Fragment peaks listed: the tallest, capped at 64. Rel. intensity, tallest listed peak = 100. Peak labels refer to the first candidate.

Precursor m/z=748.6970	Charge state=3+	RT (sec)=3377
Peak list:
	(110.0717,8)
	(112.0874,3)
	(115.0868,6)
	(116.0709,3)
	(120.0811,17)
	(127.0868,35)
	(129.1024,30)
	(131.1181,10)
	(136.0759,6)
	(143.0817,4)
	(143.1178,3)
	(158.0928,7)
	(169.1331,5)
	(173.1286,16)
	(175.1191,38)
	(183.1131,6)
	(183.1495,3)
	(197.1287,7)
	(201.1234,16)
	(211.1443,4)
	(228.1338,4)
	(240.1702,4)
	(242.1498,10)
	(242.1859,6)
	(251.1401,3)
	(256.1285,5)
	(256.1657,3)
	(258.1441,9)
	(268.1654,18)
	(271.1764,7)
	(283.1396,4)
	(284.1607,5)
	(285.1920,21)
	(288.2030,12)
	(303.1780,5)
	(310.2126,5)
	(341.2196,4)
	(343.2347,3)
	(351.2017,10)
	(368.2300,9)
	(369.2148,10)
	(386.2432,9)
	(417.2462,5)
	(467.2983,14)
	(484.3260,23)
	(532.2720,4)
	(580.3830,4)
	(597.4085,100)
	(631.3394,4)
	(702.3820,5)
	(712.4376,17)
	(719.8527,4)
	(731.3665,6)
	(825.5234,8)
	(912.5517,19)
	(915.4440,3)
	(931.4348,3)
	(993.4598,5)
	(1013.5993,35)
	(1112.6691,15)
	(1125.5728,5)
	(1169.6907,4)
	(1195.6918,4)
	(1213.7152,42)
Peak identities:
  175.12 y1 +R
  288.20 y2 +I
  417.25 y3 +E
  532.27 y4 +D
  631.34 y5 +V
  702.38 y6 +A
  143.08 b2 +AA
  256.17 b3 +L
  158.09 y1-NH3
  271.18 y2-NH3
  115.09 a2
  110.07 immonium H
  112.09 immonium R-NH3
  120.08 immonium F
Peptide call: AALALHDC[Carbamidomethyl]FSNLNDAVDEIR, 90%
Mods: carbamidomethylation on C8; Elemental formula: C95H150N28O33S; Error: +2.3 ppm; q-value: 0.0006

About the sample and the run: Peptides were produced with trypsin as the protease. Spectra were acquired by HCD fragmentation.